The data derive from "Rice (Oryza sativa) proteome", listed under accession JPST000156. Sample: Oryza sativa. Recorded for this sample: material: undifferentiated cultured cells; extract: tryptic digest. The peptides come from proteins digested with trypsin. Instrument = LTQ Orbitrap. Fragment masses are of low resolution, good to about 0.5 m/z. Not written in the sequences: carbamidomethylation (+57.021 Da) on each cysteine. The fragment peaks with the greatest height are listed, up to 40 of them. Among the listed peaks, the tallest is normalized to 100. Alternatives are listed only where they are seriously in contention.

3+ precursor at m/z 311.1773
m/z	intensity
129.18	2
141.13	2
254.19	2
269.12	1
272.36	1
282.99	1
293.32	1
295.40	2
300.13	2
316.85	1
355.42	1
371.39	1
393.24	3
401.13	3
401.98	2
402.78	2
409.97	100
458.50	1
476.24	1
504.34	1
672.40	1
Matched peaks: {"409.97": "y(6)++", "393.24": "b(6)++"}
Suggested sequence: LWRPTMK
Probability: 99%
Other contenders: -
Chemical formula: C43H70N12O9S
Monoisotopic mass: 930.5109 Da
Precursor mass error: -0.9 ppm
Bond coverage: 2 of 6
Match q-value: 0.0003
Observed mass: 930.510 Da